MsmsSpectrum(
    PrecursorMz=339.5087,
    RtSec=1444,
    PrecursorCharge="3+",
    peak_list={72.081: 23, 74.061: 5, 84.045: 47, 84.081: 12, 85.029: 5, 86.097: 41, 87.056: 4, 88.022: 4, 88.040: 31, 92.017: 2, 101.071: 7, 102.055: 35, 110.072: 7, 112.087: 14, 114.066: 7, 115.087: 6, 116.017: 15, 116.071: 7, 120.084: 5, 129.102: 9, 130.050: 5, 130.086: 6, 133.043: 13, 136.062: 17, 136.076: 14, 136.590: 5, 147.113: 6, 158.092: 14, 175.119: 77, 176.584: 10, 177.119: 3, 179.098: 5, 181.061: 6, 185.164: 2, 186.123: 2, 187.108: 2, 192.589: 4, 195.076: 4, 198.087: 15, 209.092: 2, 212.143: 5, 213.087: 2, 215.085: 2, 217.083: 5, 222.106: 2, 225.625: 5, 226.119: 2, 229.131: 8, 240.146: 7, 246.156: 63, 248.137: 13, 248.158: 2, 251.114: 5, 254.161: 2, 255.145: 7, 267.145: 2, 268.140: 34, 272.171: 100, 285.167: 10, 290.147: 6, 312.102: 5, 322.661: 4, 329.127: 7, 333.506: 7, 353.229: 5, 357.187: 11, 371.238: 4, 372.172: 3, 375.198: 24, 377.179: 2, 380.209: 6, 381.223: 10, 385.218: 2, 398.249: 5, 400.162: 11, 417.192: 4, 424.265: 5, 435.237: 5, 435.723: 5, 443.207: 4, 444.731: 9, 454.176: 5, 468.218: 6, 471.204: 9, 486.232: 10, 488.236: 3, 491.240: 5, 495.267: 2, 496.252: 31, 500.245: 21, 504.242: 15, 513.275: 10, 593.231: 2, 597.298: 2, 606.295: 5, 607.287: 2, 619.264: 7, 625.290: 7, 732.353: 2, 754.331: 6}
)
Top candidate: QRLDEEAR
Confidence: very strong
Also possible: none close
Molecular formula: C40H69N15O16 | Monoisotopic mass: 1015.5047 Da | Matched intensity: 52% | Bonds covered: 7 of 7 | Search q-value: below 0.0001 | Source protein: Neurofilament heavy polypeptide (Nefh, P19246) | Organism: Mus musculus | Stretches of unproven order: none
Matched peaks: {"y1": 175.119, "y2": 246.156, "y3": 375.198, "y4": 504.242, "y5": 619.264, "y6": 732.353, "y7²⁺": 444.731, "b2": 285.167, "b3": 398.249, "b4": 513.275, "y1-NH3": 158.092, "y2-NH3": 229.131, "y3-H2O": 357.187, "y3-H2O²⁺": 179.098, "y4-H2O": 486.232, "y7-H2O²⁺": 435.723, "b2-NH3": 268.140, "b3-NH3": 381.223, "b4-H2O": 495.267, "b4-NH3": 496.252, "b4-H2O²⁺": 248.137, "b5-NH3": 625.290, "b6-NH3": 754.331, "b6-H2O²⁺": 377.179, "a1": 101.071, "precursor-H2O³⁺": 333.506, "internal RLD": 385.218, "imm(E-H2O)": 84.045, "imm(L/I)": 86.097, "imm(D)": 88.040, "imm(E)": 102.055, "imm(R-NH3)": 112.087}

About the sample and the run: Taxonomy: Mus musculus. Conditions of this sample: genotype: wild type. Protein cleavage by trypsin. Acquisition details: instrument Q Exactive Plus, fragmentation HCD.